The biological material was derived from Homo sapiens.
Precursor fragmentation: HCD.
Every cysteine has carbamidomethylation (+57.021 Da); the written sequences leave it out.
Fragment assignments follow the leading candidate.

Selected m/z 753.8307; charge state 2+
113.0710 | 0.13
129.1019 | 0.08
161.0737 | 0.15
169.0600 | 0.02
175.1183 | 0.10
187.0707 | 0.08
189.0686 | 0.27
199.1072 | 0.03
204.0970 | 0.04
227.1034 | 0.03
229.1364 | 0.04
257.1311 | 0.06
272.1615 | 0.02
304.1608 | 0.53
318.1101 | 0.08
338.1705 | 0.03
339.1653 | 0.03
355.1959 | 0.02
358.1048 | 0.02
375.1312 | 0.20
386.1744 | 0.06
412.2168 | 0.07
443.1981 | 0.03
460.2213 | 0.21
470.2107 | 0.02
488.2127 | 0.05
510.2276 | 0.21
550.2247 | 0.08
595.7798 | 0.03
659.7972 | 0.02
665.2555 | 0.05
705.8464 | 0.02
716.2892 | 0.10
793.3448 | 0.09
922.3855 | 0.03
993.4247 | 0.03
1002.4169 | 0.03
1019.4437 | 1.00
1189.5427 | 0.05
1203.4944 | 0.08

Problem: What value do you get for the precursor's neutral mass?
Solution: From (m/z − 1.00728) × 2 we get 1505.647 Da.

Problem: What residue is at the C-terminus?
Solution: That is arginine (R).

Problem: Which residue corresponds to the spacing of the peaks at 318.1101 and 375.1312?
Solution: The separation is 57.0211, consistent with glycine (G) at residue mass 57.0215.

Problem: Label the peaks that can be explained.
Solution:
m/z 175.12: y1 +R
m/z 304.16: y2 +E
m/z 550.22: y4 +MD
m/z 665.26: y5 +D
m/z 793.34: y6 +K
m/z 922.39: y7 +E
m/z 1019.44: y8 +P
m/z 510.23: y8²⁺
m/z 1189.54: y10 +GI
m/z 659.80: y11²⁺ +E
m/z 189.07: b2 +GM
m/z 318.11: b3 +E
m/z 375.13: b4 +G
m/z 488.21: b5 +I
m/z 1203.49: b11
m/z 1002.42: y8-NH3
m/z 470.21: b5-H2O
m/z 161.07: a2
m/z 460.22: a5
m/z 169.06: internal EG-H2O
m/z 187.07: internal EG
m/z 199.11: internal PE-CO
m/z 227.10: internal PE
m/z 355.20: internal PEK
m/z 716.29: internal PEKDMD

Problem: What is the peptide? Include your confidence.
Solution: GMEGIPEKDMDER (confident, 99%)

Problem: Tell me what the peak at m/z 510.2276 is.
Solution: At m/z 510.2276 the ion is y8²⁺, which denotes the last 8 residues (PEKDMDER), charge 2+.

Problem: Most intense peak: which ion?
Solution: The identity of the m/z 1019.4437 peak is y8: the last 8 residues (PEKDMDER), charge 1+.